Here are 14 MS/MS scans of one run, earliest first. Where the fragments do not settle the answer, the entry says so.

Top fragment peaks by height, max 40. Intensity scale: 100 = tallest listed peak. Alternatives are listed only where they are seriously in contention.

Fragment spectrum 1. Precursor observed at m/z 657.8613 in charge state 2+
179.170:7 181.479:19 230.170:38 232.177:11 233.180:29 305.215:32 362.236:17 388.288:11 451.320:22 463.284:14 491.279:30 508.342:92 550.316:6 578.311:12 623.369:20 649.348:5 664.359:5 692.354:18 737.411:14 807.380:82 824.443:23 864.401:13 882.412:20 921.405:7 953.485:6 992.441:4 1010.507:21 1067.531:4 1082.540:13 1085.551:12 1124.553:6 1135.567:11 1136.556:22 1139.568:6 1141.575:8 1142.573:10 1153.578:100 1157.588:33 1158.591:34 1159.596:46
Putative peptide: (+304.21)-GESNDGK(+304.21)
Confidence: firm
PTMs: a TMTpro tag on the N-terminus and a TMTpro tag on K7
Peak assignments:
y1: 451.320
y2: 508.342
y3: 623.369
y4: 737.411
y5: 824.443
y6: 953.485
b1: 362.236
b2: 491.279
b3: 578.311
b4: 692.354
b5: 807.380
b6: 864.401
a2: 463.284
a3: 550.316
a4: 664.359
prec-NH3^2: 649.348
intact tag: 305.215

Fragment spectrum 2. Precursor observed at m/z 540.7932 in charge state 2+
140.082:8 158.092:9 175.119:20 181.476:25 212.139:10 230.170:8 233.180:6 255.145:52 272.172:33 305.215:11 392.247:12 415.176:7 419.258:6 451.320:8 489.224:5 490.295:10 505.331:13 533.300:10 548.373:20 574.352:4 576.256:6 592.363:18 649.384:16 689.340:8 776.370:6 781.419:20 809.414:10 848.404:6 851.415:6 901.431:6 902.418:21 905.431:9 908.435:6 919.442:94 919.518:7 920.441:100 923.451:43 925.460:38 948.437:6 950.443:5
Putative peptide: (+304.21)-SLSGC(+57.02)PR
Confidence: firm
PTMs: a TMTpro tag on the N-terminus and carbamidomethylation on C5
Peak assignments:
y1: 175.119
y2: 272.172
y4: 489.224
y5: 576.256
y6: 689.340
b1: 392.247
b2: 505.331
b3: 592.363
b4: 649.384
b5: 809.414
y1-NH3: 158.092
y2-NH3: 255.145
y3-NH3: 415.176
b3-H2O: 574.352
a5: 781.419
intact tag: 305.215

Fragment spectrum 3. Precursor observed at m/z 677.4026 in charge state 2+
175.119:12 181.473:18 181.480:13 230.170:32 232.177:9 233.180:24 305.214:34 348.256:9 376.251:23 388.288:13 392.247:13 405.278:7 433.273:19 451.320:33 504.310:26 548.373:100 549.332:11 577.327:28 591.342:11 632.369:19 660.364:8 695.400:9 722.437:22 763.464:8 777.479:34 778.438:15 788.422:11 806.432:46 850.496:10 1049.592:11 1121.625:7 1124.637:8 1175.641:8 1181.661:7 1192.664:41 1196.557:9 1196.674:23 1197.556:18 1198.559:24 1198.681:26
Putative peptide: (+304.21)-AQSSQPK(+304.21)
Confidence: good
PTMs: a TMTpro tag on the N-terminus and a TMTpro tag on K7
Organism: Mus musculus
Peak assignments:
y1: 451.320
y2: 548.373
y4: 763.464
y5: 850.496
b1: 376.251
b2: 504.310
b3: 591.342
b5: 806.432
b4-H2O: 660.364
b5-H2O: 788.422
a1: 348.256
a5: 778.438
intact tag: 305.214

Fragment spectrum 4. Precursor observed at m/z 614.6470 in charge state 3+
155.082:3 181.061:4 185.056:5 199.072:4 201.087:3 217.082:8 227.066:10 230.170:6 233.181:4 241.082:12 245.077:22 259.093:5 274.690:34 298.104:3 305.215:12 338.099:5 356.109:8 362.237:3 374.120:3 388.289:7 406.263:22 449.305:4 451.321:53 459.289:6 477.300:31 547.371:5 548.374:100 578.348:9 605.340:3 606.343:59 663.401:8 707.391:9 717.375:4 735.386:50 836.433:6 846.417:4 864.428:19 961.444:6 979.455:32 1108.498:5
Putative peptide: (+304.21)-TAEEEDEADPK(+304.21)
Confidence: firm
PTMs: a TMTpro tag on the N-terminus and a TMTpro tag on K11
Organism: Mus musculus
Peak assignments:
y1: 451.321
y2: 548.374
y2^2: 274.690
y3: 663.401
b1: 406.263
b2: 477.300
b3: 606.343
b4: 735.386
b5: 864.428
b6: 979.455
b7: 1108.498
b2-H2O: 459.289
b4-H2O: 717.375
b5-H2O: 846.417
b6-H2O: 961.444
a2: 449.305
a3: 578.348
a4: 707.391
a5: 836.433
int AE: 201.087
int ED-CO: 217.082
int ED-H2O: 227.066
int EE-H2O: 241.082
int ED: 245.077
int EE: 259.093
int EED-H2O: 356.109
int EED: 374.120
intact tag: 305.215

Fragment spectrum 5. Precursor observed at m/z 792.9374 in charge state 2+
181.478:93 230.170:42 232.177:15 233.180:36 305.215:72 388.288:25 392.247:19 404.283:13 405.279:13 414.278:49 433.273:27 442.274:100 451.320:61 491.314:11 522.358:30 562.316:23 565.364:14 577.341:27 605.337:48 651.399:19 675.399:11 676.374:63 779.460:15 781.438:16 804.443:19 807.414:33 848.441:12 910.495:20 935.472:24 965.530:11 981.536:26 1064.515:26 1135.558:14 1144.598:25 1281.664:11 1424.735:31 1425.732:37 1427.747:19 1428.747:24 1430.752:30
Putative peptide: (+304.21)-QELESENK(+304.21)
Confidence: firm
PTMs: a TMTpro tag on the N-terminus and a TMTpro tag on K8
Peak assignments:
y1: 451.320
y2: 565.364
y4: 781.438
b1: 433.273
b2: 562.316
b3: 675.399
b4: 804.443
a1: 405.279
intact tag: 305.215

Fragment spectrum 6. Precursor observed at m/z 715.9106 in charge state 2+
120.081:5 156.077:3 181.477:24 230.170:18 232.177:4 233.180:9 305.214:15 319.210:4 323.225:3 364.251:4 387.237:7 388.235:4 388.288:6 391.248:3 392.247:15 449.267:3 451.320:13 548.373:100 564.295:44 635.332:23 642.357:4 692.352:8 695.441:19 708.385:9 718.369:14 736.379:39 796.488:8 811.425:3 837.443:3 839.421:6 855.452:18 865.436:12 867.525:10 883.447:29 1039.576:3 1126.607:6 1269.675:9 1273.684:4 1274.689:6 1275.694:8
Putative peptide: (+304.21)-SGDATFPK(+304.21)
Confidence: firm
PTMs: a TMTpro tag on the N-terminus and a TMTpro tag on K8
Peak assignments:
y1: 451.320
y2: 548.373
y3: 695.441
y4: 796.488
y5: 867.525
y7: 1039.576
b1: 392.247
b2: 449.267
b3: 564.295
b4: 635.332
b5: 736.379
b6: 883.447
b5-H2O: 718.369
b6-H2O: 865.436
a1: 364.251
a5: 708.385
a6: 855.452
imm F: 120.081
intact tag: 305.214

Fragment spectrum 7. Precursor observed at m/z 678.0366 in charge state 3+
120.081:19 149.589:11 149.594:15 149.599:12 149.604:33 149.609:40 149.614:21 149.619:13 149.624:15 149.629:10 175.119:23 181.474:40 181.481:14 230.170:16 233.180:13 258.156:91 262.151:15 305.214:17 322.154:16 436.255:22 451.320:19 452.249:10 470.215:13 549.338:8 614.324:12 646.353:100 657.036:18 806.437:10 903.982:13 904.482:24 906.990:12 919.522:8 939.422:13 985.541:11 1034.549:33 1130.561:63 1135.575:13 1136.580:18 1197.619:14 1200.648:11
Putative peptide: (+304.21)-M(+15.99)AGVRPDNVAEVVAGAR
Confidence: good
PTMs: a TMTpro tag on the N-terminus and oxidation on M1
Peak assignments:
y1: 175.119
y9^2: 436.255
y10: 985.541
y12: 1197.619
b1: 452.249
intact tag: 305.214

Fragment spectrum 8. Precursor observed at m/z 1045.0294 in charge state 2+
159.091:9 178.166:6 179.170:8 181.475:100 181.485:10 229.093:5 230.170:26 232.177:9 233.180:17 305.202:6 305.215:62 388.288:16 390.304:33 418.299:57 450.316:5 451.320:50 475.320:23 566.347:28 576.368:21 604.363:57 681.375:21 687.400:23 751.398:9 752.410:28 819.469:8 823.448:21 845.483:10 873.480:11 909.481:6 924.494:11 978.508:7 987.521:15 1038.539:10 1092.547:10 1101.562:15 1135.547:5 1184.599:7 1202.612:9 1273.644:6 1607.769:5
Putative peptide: (+304.21)-LGEM(+15.99)WNNTAADDK(+304.21)
Confidence: firm
PTMs: a TMTpro tag on the N-terminus, oxidation on M4 and a TMTpro tag on K13
Peak assignments:
y1: 451.320
y2: 566.347
y3: 681.375
y4: 752.410
y5: 823.448
y6: 924.494
y7: 1038.539
b1: 418.299
b2: 475.320
b3: 604.363
b4: 751.398
y8-NH3: 1135.547
y12-CH4SO: 1607.769
b4-CH4SO: 687.400
b5-CH4SO: 873.480
b6-CH4SO: 987.521
b7-CH4SO: 1101.562
b8-CH4SO: 1202.612
b9-CH4SO: 1273.644
a1: 390.304
a3: 576.368
int NN: 229.093
imm W: 159.091
intact tag: 305.215

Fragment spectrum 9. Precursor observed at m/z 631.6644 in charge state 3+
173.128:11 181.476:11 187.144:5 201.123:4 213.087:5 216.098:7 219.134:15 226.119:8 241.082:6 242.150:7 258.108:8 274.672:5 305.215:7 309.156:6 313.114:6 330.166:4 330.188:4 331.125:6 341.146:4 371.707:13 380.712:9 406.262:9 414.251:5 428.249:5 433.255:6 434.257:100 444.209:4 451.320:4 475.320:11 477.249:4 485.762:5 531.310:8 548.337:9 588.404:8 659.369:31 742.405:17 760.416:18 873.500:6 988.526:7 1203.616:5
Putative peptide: (+304.21)-EPQTLDSQIQETSI
Confidence: firm
PTMs: a TMTpro tag on the N-terminus
Organism: Mus musculus
Peak assignments:
y2: 219.134
b1: 434.257
b2: 531.310
b3: 659.369
b4: 760.416
b5: 873.500
b6: 988.526
b8: 1203.616
y2-H2O: 201.123
b4-H2O: 742.405
a1: 406.262
int SQ: 216.098
int PQ: 226.119
int QI: 242.150
int QE: 258.108
int DSQ-H2O: 313.114
int TLD: 330.166
int DSQ: 331.125
int LDSQ: 444.209
intact tag: 305.215

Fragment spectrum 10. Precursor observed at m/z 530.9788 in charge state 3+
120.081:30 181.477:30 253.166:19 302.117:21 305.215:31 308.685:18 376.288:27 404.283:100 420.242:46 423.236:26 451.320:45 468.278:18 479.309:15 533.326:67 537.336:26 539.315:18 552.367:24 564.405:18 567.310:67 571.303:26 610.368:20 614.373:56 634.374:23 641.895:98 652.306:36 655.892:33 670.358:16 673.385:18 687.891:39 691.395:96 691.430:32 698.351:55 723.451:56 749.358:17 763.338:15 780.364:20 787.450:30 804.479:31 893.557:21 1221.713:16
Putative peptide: (+304.21)-C(+57.02)AGSSLFLK(+304.21)
Confidence: tentative
Peak assignments:
y1: 451.320
y2: 564.405
b5-H2O: 749.358
imm F: 120.081
intact tag: 305.215

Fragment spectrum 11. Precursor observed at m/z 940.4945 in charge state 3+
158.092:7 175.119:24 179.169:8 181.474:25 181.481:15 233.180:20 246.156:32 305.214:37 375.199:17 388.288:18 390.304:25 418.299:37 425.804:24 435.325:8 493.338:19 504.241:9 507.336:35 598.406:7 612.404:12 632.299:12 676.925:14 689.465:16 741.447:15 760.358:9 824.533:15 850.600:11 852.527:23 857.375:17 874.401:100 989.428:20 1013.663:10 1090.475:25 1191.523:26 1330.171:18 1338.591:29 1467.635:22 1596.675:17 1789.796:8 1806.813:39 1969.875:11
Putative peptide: (+304.21)-LK(+304.21)YPLEEFTTDNQQEEAR
Confidence: firm
PTMs: a TMTpro tag on the N-terminus and a TMTpro tag on K2
Organism: Mus musculus
Peak assignments:
y1: 175.119
y2: 246.156
y3: 375.199
y4: 504.241
y5: 632.299
y6: 760.358
y7: 874.401
y8: 989.428
y9: 1090.475
y10: 1191.523
y11: 1338.591
y12: 1467.635
y13: 1596.675
y15: 1806.813
y16: 1969.875
b1: 418.299
b2: 850.600
b2^2: 425.804
b3: 1013.663
b3^2: 507.336
b5^2: 612.404
b6^2: 676.925
b7^2: 741.447
y1-NH3: 158.092
y7-NH3: 857.375
y15-NH3: 1789.796
a1: 390.304
intact tag: 305.214

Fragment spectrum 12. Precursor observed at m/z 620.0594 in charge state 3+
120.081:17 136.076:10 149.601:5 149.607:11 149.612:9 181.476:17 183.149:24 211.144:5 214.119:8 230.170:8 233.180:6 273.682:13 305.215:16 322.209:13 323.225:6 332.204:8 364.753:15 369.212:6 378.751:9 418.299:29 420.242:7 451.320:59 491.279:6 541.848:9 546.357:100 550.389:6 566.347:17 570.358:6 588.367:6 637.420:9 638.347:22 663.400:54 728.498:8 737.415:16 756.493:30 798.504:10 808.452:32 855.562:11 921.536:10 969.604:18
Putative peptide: (+304.21)-LQPIVNLLPDK(+304.21)
Confidence: firm
PTMs: a TMTpro tag on the N-terminus and a TMTpro tag on K11
Organism: Mus musculus
Peak assignments:
y1: 451.320
y2: 566.347
y3: 663.400
y3^2: 332.204
b1: 418.299
b2: 546.357
b4: 756.493
b5: 855.562
b6: 969.604
a4: 728.498
int PI-CO: 183.149
int PI: 211.144
int VN: 214.119
intact tag: 305.215

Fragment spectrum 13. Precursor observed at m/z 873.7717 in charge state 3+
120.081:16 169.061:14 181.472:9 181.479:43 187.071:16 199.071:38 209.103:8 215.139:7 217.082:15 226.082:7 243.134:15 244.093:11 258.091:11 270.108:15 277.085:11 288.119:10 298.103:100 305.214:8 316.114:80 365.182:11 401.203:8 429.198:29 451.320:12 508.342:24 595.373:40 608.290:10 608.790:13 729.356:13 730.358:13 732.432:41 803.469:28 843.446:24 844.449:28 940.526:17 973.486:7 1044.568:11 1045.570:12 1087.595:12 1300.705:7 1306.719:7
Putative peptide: (+42.01)-GSELESAM(+15.99)ETLINVFHAHSGK(+304.21)
Confidence: firm
PTMs: acetylation on the N-terminus, oxidation on M8 and a TMTpro tag on K21
Organism: Mus musculus
Peak assignments:
y1: 451.320
y2: 508.342
y3: 595.373
y4: 732.432
y5: 803.469
y6: 940.526
y7: 1087.595
y9: 1300.705
b2: 187.071
b3: 316.114
b4: 429.198
b2-H2O: 169.061
b3-H2O: 298.103
a3: 288.119
a4: 401.203
int SE-H2O: 199.071
int HA: 209.103
int TL: 215.139
int SE: 217.082
int EL: 243.134
int M(+15.99)E: 277.085
imm F: 120.081
intact tag: 305.214

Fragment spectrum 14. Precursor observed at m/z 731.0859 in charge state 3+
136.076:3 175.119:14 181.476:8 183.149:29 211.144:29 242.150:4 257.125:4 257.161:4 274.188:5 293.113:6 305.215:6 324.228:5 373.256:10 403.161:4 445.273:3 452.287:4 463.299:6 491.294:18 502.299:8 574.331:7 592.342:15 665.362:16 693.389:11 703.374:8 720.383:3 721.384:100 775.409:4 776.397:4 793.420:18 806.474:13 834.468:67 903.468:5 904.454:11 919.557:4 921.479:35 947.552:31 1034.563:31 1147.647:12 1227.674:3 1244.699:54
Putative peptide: (+304.21)-WTELLPLIQQYEVVR
Confidence: firm
PTMs: a TMTpro tag on the N-terminus
Organism: Mus musculus
Peak assignments:
y1: 175.119
y2: 274.188
y3: 373.256
y4: 502.299
y5: 665.362
y6: 793.420
y7: 921.479
y8: 1034.563
y9: 1147.647
y9^2: 574.331
y10: 1244.699
b1: 491.294
b2: 592.342
b3: 721.384
b4: 834.468
b5: 947.552
y2-NH3: 257.161
y6-H2O: 775.409
y6-NH3: 776.397
y7-H2O: 903.468
y7-NH3: 904.454
y10-NH3: 1227.674
b3-H2O: 703.374
a1: 463.299
a3: 693.389
a4: 806.474
a5: 919.557
int LP-CO: 183.149
int LP: 211.144
int IQ: 242.150
int QQ: 257.125
int YE: 293.113
int LLP: 324.228
int PLIQ: 452.287
imm Y: 136.076
intact tag: 305.215

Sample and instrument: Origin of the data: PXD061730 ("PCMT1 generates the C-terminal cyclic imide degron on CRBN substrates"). Species in the dataset: Homo sapiens and Mus musculus. Conditions of this sample: run type: fraction series; material: hippocampus; tmt channels: wild type and Crbn knockout mice (4 each); fraction: 7. Proteins were proteolysed with trypsin. Which instrument and fragmentation? Orbitrap Eclipse and HCD.